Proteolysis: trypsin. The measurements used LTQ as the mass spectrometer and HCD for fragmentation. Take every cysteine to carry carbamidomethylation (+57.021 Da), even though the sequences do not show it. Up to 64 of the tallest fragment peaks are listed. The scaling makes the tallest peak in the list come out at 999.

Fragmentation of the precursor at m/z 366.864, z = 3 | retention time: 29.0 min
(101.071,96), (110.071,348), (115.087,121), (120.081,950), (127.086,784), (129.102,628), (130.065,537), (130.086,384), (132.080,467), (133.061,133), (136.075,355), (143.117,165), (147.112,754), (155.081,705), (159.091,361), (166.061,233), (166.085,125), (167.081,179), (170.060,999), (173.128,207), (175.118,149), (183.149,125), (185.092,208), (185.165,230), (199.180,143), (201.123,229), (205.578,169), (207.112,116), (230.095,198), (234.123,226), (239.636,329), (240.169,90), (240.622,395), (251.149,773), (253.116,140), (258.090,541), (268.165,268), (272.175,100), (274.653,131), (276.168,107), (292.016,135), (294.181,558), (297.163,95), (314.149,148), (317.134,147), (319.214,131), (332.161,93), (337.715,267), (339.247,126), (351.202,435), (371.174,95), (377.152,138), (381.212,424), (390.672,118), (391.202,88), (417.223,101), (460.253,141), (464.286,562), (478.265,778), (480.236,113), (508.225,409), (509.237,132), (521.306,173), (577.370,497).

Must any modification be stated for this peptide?
No, none to report.

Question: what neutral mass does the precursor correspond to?
1097.570 Da. Working: subtract the proton mass 1.00728 from the m/z, then multiply by 3.

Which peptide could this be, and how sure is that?
IHPCLPSFK
Estimated confidence: 0.99

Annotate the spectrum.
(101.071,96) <none>, (110.071,348) <immonium H>, (115.087,121) <none>, (120.081,950) <immonium F>, (127.086,784) <none>, (129.102,628) <y1-18>, (130.065,537) <none>, (130.086,384) <y1-17>, (132.080,467) <none>, (133.061,133) <none>, (136.075,355) <none>, (143.117,165) <none>, (147.112,754) <y1>, (155.081,705) <none>, (159.091,361) <none>, (166.061,233) <none>, (166.085,125) <none>, (167.081,179) <none>, (170.060,999) <none>, (173.128,207) <none>, (175.118,149) <none>, (183.149,125) <none>, (185.092,208) <none>, (185.165,230) <none>, (199.180,143) <none>, (201.123,229) <none>, (205.578,169) <none>, (207.112,116) <none>, (230.095,198) <none>, (234.123,226) <none>, (239.636,329) <y4^2+>, (240.169,90) <none>, (240.622,395) <none>, (251.149,773) <b2>, (253.116,140) <none>, (258.090,541) <none>, (268.165,268) <none>, (272.175,100) <none>, (274.653,131) <none>, (276.168,107) <y2-18>, (292.016,135) <none>, (294.181,558) <y2>, (297.163,95) <none>, (314.149,148) <internal PSF-18>, (317.134,147) <none>, (319.214,131) <none>, (332.161,93) <internal PSF>, (337.715,267) <none>, (339.247,126) <none>, (351.202,435) <none>, (371.174,95) <internal PCL>, (377.152,138) <none>, (381.212,424) <y3>, (390.672,118) <none>, (391.202,88) <none>, (417.223,101) <none>, (460.253,141) <y4-18>, (464.286,562) <none>, (478.265,778) <y4>, (480.236,113) <none>, (508.225,409) <none>, (509.237,132) <none>, (521.306,173) <none>, (577.370,497) <none>.

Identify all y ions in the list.
y1, y2, y3 and y4.

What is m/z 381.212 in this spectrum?
That peak, m/z 381.212, is y3: the last 3 residues (SFK), charge 1+.